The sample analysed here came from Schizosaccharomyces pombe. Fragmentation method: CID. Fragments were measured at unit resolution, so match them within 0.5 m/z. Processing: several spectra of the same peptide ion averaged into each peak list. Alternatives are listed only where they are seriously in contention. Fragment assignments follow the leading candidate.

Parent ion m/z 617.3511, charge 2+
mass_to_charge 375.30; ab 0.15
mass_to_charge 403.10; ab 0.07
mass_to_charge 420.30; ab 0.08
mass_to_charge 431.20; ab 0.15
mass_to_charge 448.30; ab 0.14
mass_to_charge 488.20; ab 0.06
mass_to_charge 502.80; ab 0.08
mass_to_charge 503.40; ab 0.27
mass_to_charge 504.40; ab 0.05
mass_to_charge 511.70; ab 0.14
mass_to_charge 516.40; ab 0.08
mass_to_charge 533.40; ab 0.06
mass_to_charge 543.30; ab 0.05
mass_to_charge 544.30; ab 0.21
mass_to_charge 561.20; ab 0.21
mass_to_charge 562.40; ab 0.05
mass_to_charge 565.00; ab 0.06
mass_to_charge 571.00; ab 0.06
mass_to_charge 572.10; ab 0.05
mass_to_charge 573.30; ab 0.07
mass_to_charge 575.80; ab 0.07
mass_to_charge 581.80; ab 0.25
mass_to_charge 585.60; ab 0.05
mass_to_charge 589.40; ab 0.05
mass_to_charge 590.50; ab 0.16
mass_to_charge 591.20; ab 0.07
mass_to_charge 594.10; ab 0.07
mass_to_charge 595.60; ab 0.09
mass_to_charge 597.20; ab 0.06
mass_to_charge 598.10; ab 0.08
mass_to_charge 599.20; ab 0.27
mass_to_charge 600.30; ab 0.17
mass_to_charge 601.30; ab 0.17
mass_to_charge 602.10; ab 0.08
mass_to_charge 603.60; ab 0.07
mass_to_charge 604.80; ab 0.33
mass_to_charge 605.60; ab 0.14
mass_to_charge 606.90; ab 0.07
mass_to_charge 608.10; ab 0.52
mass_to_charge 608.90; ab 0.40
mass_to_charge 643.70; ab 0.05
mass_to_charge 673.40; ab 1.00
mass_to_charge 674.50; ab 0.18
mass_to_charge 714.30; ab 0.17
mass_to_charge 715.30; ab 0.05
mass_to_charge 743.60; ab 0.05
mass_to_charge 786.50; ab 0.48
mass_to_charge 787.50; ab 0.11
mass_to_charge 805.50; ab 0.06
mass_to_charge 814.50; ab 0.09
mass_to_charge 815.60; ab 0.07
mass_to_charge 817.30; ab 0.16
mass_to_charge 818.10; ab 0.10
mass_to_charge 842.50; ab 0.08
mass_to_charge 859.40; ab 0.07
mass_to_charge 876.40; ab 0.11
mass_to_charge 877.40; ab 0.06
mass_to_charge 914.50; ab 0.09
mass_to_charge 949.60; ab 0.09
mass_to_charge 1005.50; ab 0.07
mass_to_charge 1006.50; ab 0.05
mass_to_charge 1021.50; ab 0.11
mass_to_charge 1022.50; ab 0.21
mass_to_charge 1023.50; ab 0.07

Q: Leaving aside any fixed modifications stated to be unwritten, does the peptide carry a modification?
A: Negative.

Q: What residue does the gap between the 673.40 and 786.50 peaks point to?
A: That is a gap of 113.10, so it matches leucine or isoleucine (L/I) (residue mass 113.08).

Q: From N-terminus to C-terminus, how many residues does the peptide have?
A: Its length is 11 residues.

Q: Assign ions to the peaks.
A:
375.30	y3 +SLR
503.40	y4 +Q
673.40	y6 +GI
786.50	y7 +L
949.60	y8 +Y
448.30	b4
431.20	b4-NH3
543.30	b5-H2O
544.30	b5-NH3
601.30	b6-NH3
842.50	b8-NH3
420.30	a4
561.20	b5 or y10(2+)
608.10	precursor-H2O(2+)
504.40	y4 iso1
674.50	y6 iso1
787.50	y7 iso1

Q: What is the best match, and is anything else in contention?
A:
#1 IGNYLGIQSLR (confidence 0.99)

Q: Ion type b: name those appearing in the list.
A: b4.

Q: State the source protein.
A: Dynamin-like GTPase msp1, mitochondrial (msp1, P87320), residues 505 to 515.